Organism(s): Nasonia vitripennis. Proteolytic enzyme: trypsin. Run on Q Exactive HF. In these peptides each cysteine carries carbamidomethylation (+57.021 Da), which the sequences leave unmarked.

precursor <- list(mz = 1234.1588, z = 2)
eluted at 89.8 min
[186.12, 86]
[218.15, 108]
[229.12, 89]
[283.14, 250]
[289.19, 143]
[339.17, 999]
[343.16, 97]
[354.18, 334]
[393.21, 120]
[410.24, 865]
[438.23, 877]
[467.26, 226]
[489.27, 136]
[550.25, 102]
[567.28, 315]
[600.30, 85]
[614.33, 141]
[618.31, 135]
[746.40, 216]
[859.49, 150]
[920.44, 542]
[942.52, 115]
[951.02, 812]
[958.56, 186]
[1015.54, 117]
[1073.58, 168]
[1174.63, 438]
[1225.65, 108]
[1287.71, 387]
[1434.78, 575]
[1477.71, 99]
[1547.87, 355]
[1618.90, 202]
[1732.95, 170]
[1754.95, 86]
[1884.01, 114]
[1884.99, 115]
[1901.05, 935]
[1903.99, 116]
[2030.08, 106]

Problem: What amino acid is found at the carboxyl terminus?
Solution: Lysine (K).

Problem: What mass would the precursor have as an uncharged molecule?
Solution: 2466.303 Da = 2 × (m/z − 1.00728).

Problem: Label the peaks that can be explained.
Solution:
y2: 218.15
internal VE: 229.12
internal PAN: 283.14
y3: 289.19
b3: 339.17
internal NVE: 343.16
internal PANA: 354.18
a4: 410.24
b4: 438.23
internal PANAL: 467.26
y5: 489.27
b5-NH3: 550.25
b5: 567.28
y6-H2O: 600.30
internal PANALF: 614.33
y6: 618.31
y7: 746.40
y8: 859.49
b9: 920.44
y18-NH3^2: 942.52
y18^2: 951.02
y9: 958.56
y19^2: 1015.54
y10: 1073.58
y11: 1174.63
precursor-NH3^2: 1225.65
y12: 1287.71
y13: 1434.78
y14: 1547.87
y15: 1618.90
y16: 1732.95
y18-NH3: 1884.01
y18: 1901.05
y19: 2030.08

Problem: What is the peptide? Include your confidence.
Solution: (-17.03)-QINVEPANALFLTDVIKEAEAAK [99%]

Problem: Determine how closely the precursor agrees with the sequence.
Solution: +1.0 ppm, based on a calculated m/z of 1234.1576.

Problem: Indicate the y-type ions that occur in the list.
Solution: y2, y3, y5, y6, y7, y8, y9, y10, y11, y12, y13, y14, y15, y16, y18 and y19.

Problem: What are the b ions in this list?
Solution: b3, b4, b5 and b9.

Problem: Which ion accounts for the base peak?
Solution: m/z: 339.17 | Ion: b3 | Description: the first 3 residues (QIN), charge 1+